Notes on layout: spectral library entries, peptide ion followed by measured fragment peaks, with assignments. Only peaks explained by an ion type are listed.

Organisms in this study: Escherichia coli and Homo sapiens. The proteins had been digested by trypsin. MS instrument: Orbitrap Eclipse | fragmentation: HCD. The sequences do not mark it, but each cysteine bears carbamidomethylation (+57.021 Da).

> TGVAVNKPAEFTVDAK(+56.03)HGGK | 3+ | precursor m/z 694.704
  peak 110.071 14 imm(H)
  peak 120.081 29 imm(F)
  peak 129.102 75 y1-H2O
  peak 143.118 12 int(VA-CO)
  peak 147.113 17 y1
  peak 159.076 41 b2
  peak 171.113 21 int(VA)
  peak 243.145 38 y3-H2O
  peak 258.145 70 b3
  peak 261.156 22 y3
  peak 285.156 11 int(AVN)
  peak 298.140 12 int(PAE)
  peak 311.171 12 b4-H2O
  peak 329.182 44 b4
  peak 384.704 10 y7++
  peak 398.215 45 y4
  peak 400.256 14 a5
  peak 428.252 20 b5
  peak 434.238 12 y8++
  peak 484.763 14 y9++
  peak 558.297 12 y10++
  peak 582.337 22 y5
  peak 653.373 45 y6
  peak 688.703 16 prec-H2O+++
  peak 706.863 31 y13++
  peak 768.400 93 y7
  peak 770.911 21 y14++
  peak 827.932 37 y15++
  peak 867.469 56 y8
  peak 877.466 35 y16++
  peak 904.477 16 y17-NH3++
  peak 911.478 27 b17++
  peak 912.984 66 y17++
  peak 967.520 21 b10
  peak 968.516 50 y9
  peak 1115.585 28 y10
  peak 1315.665 11 y12
  peak 1394.705 16 y13-H2O
  peak 1412.716 100 y13
How sure: probable, 90%

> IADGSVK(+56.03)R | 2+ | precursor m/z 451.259
  peak 86.096 100 imm(L/I)
  peak 157.134 38 a2
  peak 158.093 3 y1-NH3
  peak 175.119 23 y1
  peak 185.129 22 b2
  peak 300.156 3 b3
  peak 342.214 6 y2-NH3
  peak 359.241 5 y2
  peak 458.309 6 y3
  peak 545.341 5 y4
  peak 602.362 41 y5
  peak 699.379 4 y6-H2O
  peak 717.389 69 y6
  peak 770.417 4 y7-H2O
  peak 788.426 47 y7
How sure: probable, 90%